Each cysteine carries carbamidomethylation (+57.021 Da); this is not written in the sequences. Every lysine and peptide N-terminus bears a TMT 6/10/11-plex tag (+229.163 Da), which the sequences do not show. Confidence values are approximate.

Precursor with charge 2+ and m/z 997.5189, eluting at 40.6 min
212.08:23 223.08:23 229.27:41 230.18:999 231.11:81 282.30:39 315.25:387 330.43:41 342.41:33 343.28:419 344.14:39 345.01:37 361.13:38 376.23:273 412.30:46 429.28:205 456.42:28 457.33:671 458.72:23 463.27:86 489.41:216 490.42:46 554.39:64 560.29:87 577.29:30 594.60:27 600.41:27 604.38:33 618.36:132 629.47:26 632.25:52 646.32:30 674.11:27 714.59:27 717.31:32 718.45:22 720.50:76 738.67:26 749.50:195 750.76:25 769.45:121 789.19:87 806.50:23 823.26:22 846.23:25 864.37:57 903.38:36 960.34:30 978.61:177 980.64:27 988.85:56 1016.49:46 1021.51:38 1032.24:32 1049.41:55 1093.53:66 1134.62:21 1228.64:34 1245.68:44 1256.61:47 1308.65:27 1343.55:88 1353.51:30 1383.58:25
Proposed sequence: LNPPSYDNDMELK
Estimated confidence: high, 99%
PTMs: only the fixed ones
Mass error: +0.0 ppm
Share of listed intensity explained: 57%
Protein: Lactase/phlorizin hydrolase (Lct, F8VPT3)
Residues: 1224-1236
Ions assigned:
| m/z | ion |
|---|---|
| 315.25 | a1 |
| 343.28 | b1 |
| 376.23 | y1 |
| 429.28 | a2 |
| 457.33 | b2 |
| 489.41 | y2 |
| 490.42 | y2 isotope |
| 554.39 | b3 |
| 600.41 | y3-18 |
| 618.36 | y3 |
| 720.50 | b5-18 |
| 749.50 | y4 |
| 769.45 | y11^2+ |
| 864.37 | y5 |
| 978.61 | y6 |
| 1016.49 | b7 |
| 1093.53 | y7 |
| 1228.64 | b9-17 |
| 1245.68 | b9 |
| 1256.61 | y8 |
| 1343.55 | y9 |

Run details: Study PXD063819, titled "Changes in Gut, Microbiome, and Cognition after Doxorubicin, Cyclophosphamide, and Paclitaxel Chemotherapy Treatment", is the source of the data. The sample material stems from Mus musculus. The digest was prepared with trypsin. The measurements were made on Orbitrap Eclipse. MS2 resolution: low (0.5 m/z tolerance).